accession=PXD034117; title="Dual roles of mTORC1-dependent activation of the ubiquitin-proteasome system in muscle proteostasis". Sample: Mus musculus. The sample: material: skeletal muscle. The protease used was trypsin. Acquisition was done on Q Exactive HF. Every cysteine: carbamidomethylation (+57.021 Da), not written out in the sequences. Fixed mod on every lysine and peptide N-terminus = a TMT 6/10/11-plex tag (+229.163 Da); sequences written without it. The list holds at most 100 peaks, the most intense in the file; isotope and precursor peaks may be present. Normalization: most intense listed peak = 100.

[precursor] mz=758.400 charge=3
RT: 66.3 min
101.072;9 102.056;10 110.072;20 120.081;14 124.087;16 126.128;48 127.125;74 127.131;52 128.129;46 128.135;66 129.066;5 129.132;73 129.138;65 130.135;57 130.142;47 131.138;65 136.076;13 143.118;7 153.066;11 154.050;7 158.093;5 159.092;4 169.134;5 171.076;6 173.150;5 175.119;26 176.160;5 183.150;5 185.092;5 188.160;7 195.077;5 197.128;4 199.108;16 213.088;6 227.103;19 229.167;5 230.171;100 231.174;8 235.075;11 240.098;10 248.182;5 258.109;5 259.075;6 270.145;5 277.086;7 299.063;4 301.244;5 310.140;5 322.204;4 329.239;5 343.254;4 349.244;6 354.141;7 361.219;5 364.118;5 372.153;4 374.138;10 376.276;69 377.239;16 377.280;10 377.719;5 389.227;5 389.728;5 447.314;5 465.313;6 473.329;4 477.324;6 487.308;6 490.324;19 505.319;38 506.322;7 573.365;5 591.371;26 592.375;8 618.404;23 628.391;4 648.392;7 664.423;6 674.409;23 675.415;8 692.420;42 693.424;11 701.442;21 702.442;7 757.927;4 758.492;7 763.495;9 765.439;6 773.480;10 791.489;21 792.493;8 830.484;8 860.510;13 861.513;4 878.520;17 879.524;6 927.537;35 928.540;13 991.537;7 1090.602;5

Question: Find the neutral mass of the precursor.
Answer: That works out to 2272.178 Da: (m/z − 1.00728) × 3.

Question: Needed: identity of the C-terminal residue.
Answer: Lysine (K)

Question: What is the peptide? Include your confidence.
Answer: FLTTVSM[+15.9949]EQPEM[+15.9949]LEK (confidence 99%)

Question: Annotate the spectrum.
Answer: 101.07 -> Imm-Q | 102.06 -> Imm-E | 120.08 -> Imm-F | 126.13 -> reporter ion | 127.13 -> reporter ion | 127.13 -> reporter ion | 128.13 -> reporter ion | 128.14 -> reporter ion | 129.13 -> reporter ion | 129.14 -> reporter ion | 130.14 -> reporter ion | 130.14 -> reporter ion | 131.14 -> reporter ion | 230.17 -> intact tag | 231.17 -> intact tag isotope | 349.24 -> a1 | 364.12 -> int SM[+15.9949]E | 374.14 -> int PEM[+15.9949] | 376.28 -> y1 | 377.24 -> b1 | 377.28 -> y1 isotope | 487.31 -> y2-H2O | 490.32 -> b2 | 505.32 -> y2 | 506.32 -> y2 isotope | 573.37 -> b3-H2O | 591.37 -> b3 | 592.38 -> b3 isotope | 618.40 -> y3 | 664.42 -> a4 | 674.41 -> b4-H2O | 675.42 -> b4-H2O isotope | 692.42 -> b4 | 693.42 -> b4 isotope | 701.44 -> y4-CH4SO | 702.44 -> y4-CH4SO isotope | 763.50 -> a5 | 765.44 -> y4 | 773.48 -> b5-H2O | 791.49 -> b5 | 792.49 -> b5 isotope | 830.48 -> y5-CH4SO | 860.51 -> b6-H2O | 861.51 -> b6-H2O isotope | 878.52 -> b6 | 879.52 -> b6 isotope | 927.54 -> y6-CH4SO | 928.54 -> y6-CH4SO isotope | 991.54 -> y6 | 1090.60 -> b8-CH4SO

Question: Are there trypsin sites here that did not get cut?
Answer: Missed sites: 0.

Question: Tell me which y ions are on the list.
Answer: y1, y2, y3, y4 and y6.

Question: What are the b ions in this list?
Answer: b1, b2, b3, b4, b5 and b6.

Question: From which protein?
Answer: Glutathione S-transferase kappa 1 (Gstk1, Q9DCM2), residues 102 to 116.